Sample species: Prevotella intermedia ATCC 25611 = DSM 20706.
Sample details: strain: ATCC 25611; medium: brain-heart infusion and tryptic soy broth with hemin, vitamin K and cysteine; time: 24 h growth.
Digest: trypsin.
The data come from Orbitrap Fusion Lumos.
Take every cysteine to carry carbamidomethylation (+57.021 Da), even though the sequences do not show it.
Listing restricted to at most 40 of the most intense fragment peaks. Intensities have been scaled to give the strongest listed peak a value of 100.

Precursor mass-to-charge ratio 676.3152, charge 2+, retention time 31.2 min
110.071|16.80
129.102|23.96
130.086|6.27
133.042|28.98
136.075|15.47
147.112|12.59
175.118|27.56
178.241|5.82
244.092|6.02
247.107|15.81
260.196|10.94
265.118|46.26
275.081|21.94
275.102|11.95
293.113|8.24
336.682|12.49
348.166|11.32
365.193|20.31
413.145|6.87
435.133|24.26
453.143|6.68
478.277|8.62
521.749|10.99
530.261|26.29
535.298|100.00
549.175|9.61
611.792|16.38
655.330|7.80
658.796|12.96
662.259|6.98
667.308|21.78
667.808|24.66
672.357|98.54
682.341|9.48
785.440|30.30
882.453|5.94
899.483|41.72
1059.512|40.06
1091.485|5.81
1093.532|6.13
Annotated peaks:
175.118: y1
365.193: y2
478.277: y3
535.298: y4
672.357: y5
336.682: y5++
785.440: y6
899.483: y7
1059.512: y8
530.261: y8++
611.792: y9++
293.113: b2
453.143: b3
348.166: y2-NH3
655.330: y5-NH3
882.453: y7-NH3
521.749: y8-NH3++
275.102: b2-H2O
435.133: b3-H2O
549.175: b4-H2O
662.259: b5-H2O
265.118: a2
667.308: precursor-H2O++
275.081: int CN
110.071: Imm-H
133.042: Imm-C(cam)
136.075: Imm-Y
667.808: precursor-H2O++ M+1
Best hit: EYCNLHGLW[Trp->Kynurenin]R
How sure: very likely, 90%
PTMs: oxidation to kynurenine on W9
Molecular formula: C59H86N18O17S
Calculated mass: 1350.6139 Da
Explained intensity: 85%
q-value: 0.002
Order taken from the database: none